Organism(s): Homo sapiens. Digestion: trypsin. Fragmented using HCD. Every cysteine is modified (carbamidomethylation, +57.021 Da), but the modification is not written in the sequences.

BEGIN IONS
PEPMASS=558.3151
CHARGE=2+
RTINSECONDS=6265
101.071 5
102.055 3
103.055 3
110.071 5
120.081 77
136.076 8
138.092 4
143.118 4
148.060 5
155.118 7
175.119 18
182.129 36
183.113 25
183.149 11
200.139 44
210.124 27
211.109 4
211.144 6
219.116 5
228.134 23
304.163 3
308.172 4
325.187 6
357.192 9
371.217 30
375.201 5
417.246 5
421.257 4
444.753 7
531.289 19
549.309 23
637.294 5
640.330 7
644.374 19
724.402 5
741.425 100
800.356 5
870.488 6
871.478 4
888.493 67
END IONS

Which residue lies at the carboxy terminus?
R, that is, arginine.

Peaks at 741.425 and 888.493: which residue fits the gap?
The two peaks differ by 147.068; this matches phenylalanine (F), residue mass 147.068.

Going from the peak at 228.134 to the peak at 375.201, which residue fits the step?
gap=147.067; residue=phenylalanine (F); residue mass=147.068

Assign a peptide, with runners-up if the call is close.
QVFPLNLER (near certain, 99%)

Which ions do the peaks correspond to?
101.071 is a1 | 102.055 is immonium E | 120.081 is immonium F | 175.119 is y1 | 183.149 is PL-CO internal | 200.139 is a2 | 210.124 is b2-H2O | 211.109 is b2-NH3 | 211.144 is PL internal | 228.134 is b2 | 304.163 is y2 | 325.187 is PLN internal | 357.192 is b3-H2O | 371.217 is y6^2+ | 375.201 is b3 | 417.246 is y3 | 444.753 is y7^2+ | 531.289 is y4 | 549.309 is prec-H2O^2+ | 644.374 is y5 | 724.402 is y6-NH3 | 741.425 is y6 | 870.488 is y7-H2O | 888.493 is y7

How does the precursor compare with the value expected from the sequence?
The m/z calculates to 558.3140, so the error is +1.9 ppm.

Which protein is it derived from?
Dimethylaniline monooxygenase [N-oxide-forming] 4 (FMO4, P31512), residues 354 to 362.

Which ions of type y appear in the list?
y1, y2, y3, y4, y5, y6 and y7.

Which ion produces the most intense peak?
The peak at m/z 741.425 comes from y6, that is, the last 6 residues (PLNLER), charge 1+.